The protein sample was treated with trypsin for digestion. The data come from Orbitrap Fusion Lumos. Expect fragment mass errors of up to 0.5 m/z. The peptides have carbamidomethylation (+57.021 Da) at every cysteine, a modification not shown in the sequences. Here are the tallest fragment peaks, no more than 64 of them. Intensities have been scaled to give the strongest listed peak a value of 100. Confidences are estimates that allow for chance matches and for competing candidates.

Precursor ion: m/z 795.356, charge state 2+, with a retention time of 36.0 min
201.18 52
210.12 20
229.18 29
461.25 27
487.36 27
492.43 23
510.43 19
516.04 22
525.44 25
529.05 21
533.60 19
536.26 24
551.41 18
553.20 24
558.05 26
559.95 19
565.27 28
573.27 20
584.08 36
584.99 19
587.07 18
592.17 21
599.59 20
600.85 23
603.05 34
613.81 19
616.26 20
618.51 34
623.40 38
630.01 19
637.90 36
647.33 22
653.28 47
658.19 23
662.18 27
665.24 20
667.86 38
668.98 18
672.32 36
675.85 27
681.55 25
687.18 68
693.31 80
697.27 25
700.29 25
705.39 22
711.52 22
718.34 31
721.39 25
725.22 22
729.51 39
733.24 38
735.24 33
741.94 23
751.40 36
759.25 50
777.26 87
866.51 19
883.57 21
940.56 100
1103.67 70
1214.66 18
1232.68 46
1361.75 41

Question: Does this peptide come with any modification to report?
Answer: None.

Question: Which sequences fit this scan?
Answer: DIEEYGMESFIEK
Posterior probability: 99%

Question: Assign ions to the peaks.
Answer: y5 at 623.40, y7 at 883.57, y8 at 940.56, y9 at 1103.67, y10 at 1232.68, y11 at 1361.75, y11 2+ at 681.55, b2 at 229.18, b4 at 487.36, y7-NH3 at 866.51, y10-H2O at 1214.66, a2 at 201.18

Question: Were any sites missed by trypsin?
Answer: No, none.

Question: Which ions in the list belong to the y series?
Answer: y5, y7, y8, y9, y10 and y11.

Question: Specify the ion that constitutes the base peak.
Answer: Ion: y8. m/z: 940.56. Corresponds to the last 8 residues (GMESFIEK), charge 1+.

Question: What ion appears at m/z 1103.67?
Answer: m/z 1103.67: y9, the last 9 residues (YGMESFIEK), charge 1+.